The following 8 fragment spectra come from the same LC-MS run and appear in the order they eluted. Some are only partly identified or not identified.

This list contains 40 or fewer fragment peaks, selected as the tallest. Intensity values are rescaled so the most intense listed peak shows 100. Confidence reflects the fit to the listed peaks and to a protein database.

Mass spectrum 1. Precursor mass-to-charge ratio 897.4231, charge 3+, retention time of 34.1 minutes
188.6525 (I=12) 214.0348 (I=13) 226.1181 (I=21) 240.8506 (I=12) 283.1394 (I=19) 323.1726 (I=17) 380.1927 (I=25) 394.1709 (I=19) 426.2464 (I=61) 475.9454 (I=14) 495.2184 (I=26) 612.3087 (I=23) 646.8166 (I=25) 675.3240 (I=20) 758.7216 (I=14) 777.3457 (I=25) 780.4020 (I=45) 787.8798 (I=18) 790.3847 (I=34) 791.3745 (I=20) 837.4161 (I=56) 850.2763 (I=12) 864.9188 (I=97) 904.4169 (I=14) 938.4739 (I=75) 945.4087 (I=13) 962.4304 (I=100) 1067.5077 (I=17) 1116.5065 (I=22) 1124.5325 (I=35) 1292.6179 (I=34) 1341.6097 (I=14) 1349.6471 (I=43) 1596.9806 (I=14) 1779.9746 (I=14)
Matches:
1. GDPGPAGPQGQPGPQGPAGETGPAGEPGPR [fairly high, 90%]
Chemical formula: C113H172N36O41
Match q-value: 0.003
Neutral mass: 2689.247 Da
Order taken from the database: G1-A6, G7-Q9, G10-Q11, P12-G13, P14-Q15, P17-A18, P23-A24, G25-E26, P27-R30
Explained peaks: internal-PQ at 226.1181; internal-GPQ at 283.1394; internal-PGPA at 323.1726; internal-QPGP at 380.1927; y4 at 426.2464; b6 at 495.2184; y6 at 612.3087; y14++ at 646.8166; y15++ at 675.3240; b9 at 777.3457; y8 at 780.4020; y17++ at 787.8798; y9 at 837.4161; y19++ at 864.9188; y10 at 938.4739; b11-NH3 at 945.4087; b11 at 962.4304; y11 at 1067.5077; b13 at 1116.5065; y12 at 1124.5325; y14 at 1292.6179; b15 at 1341.6097; y15 at 1349.6471

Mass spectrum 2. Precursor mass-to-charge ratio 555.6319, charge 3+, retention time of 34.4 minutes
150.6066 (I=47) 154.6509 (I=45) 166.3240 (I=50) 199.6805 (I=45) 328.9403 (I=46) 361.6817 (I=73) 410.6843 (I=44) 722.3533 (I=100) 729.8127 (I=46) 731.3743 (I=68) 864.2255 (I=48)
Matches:
1. KIM(ox)INDVLPPTHDR [low, 60%]
2. something unlisted [low, 40%]
Neutral mass: 1663.874 Da
Explained peaks: y6++ at 361.6817; y6 at 722.3533; b6 at 731.3743

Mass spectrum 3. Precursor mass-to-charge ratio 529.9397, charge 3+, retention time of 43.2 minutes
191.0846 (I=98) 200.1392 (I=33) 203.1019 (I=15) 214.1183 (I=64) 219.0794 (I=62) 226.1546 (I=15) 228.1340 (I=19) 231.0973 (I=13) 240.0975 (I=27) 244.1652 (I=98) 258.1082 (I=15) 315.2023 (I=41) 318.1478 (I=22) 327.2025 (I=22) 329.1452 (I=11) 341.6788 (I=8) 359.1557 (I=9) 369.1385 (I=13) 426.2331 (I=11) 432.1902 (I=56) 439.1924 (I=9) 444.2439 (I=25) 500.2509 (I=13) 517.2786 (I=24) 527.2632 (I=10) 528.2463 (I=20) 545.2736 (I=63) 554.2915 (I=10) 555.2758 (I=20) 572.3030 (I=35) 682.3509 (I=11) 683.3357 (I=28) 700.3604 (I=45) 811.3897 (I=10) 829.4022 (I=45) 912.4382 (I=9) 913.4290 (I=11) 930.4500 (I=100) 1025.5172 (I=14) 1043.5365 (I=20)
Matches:
1. SMVNILTEQQEAPK [high, 99%]
Chemical formula: C67H114N18O24S
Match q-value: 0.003
Neutral mass: 1586.797 Da
Order taken from the database: S1-M2, P13-K14
Explained peaks: a2 at 191.0846; internal-NI-CO at 200.1392; internal-TE-CO at 203.1019; internal-VN at 214.1183; b2 at 219.0794; y2-H2O at 226.1546; internal-NI at 228.1340; internal-TE at 231.0973; internal-EQ-H2O at 240.0975; y2 at 244.1652; internal-EQ at 258.1082; y3 at 315.2023; b3 at 318.1478; internal-VNI at 327.2025; internal-QEA at 329.1452; y6-H2O++ at 341.6788; internal-TEQ at 359.1557; y4-H2O at 426.2331; b4 at 432.1902; y4 at 444.2439; a5 at 517.2786; b5-H2O at 527.2632; b5-NH3 at 528.2463; b5 at 545.2736; y5-H2O at 554.2915; y5-NH3 at 555.2758; y5 at 572.3030; y6-H2O at 682.3509; y6-NH3 at 683.3357; y6 at 700.3604; y7-H2O at 811.3897; y7 at 829.4022; y8-H2O at 912.4382; y8-NH3 at 913.4290; y8 at 930.4500; y9-H2O at 1025.5172; y9 at 1043.5365

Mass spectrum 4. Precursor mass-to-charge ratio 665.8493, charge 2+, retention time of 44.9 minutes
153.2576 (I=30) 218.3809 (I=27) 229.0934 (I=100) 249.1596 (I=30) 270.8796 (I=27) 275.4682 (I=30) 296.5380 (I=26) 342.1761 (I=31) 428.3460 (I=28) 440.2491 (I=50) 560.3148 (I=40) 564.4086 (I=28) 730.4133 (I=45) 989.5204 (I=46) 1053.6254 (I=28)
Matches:
1. NNLMQAVAVASGR [fairly high, 90%]
Chemical formula: C54H95N19O18S
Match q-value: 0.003
Neutral mass: 1329.684 Da
Order taken from the database: M4-Q5, A6-V7, A8-R13
Explained peaks: b2 at 229.0934; b3 at 342.1761; y6 at 560.3148; y8 at 730.4133; y10 at 989.5204

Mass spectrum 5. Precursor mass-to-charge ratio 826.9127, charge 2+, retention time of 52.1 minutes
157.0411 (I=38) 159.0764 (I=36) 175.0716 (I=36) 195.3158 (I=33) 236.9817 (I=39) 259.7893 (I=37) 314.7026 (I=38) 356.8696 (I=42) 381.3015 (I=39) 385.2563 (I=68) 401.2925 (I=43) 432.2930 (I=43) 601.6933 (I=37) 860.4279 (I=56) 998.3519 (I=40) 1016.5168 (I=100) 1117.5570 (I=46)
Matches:
1. LFM(ox)QTGVSWSDPLR [fairly high, 90%]
Chemical formula: C74H113N19O22S
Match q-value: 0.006
Neutral mass: 1651.811 Da
Order taken from the database: L1-Q4, G6-V7, S8-D11, P12-R14
Explained peaks: y3 at 385.2563; y7 at 860.4279; y9 at 1016.5168; y10 at 1117.5570

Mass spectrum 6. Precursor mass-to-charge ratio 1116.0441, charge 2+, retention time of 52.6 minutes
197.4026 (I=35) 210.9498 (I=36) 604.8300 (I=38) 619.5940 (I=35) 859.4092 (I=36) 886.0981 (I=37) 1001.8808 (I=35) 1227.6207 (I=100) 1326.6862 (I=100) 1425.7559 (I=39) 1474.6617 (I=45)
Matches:
1. ETYGPGSNVVLPAEEAEELAR [low, 60%]
2. something unlisted [low, 40%]
Neutral mass: 2230.074 Da
Explained peaks: y11 at 1227.6207; y12 at 1326.6862; y13 at 1425.7559

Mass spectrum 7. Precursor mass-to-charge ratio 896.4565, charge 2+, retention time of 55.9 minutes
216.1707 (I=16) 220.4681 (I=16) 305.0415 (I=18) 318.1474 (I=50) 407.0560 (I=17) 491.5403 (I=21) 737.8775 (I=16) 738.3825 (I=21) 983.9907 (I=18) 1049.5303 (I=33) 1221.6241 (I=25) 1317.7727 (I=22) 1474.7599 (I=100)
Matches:
1. M(ox)GLPGVATVQDIFAGGSR [low, 60%]
2. something unlisted [low, 40%]
Neutral mass: 1790.898 Da
Explained peaks: b3 at 318.1474; y15++ at 737.8775; y15++ isotope at 738.3825; y10 at 1049.5303; y12 at 1221.6241; y15 at 1474.7599

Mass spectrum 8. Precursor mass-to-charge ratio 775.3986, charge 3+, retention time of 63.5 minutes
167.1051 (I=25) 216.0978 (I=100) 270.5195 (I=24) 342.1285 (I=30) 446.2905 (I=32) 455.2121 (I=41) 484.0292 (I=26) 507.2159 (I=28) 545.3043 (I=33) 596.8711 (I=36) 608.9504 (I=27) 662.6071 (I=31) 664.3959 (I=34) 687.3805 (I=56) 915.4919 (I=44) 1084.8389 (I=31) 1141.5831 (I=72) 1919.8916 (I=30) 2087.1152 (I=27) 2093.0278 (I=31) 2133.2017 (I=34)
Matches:
1. SQIPDELLTWPEEVAAGALER [fairly high, 90%]
Chemical formula: C103H162N26O35
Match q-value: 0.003
Neutral mass: 2323.174 Da
Order taken from the database: S1-Q2, I3-W10, P11-E12, E13-V14, G17-R21
Explained peaks: b2 at 216.0978; internal-PDE at 342.1285; internal-IPDE at 455.2121; y5 at 545.3043; y7 at 687.3805; y9 at 915.4919; y11 at 1141.5831

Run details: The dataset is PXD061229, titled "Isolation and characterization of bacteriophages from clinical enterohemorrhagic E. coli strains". Eight temperate bacteriophages isolated from clinical enterohemorrhagic E. coli isolates were characterized by genome sequencing, electron microscopy and receptor identification. Proteomics of CsCl-purified phage particles confirmed which predicted phage proteins are present in the virions. Each run is one purified phage. Sample details: organism: Escherichia phage; strain: phi296; material: CsCl-purified phage particles; shiga toxin gene: absent. Proteins were subjected to digestion with trypsin. Precursors were fragmented using HCD; instrument: Orbitrap Fusion Lumos.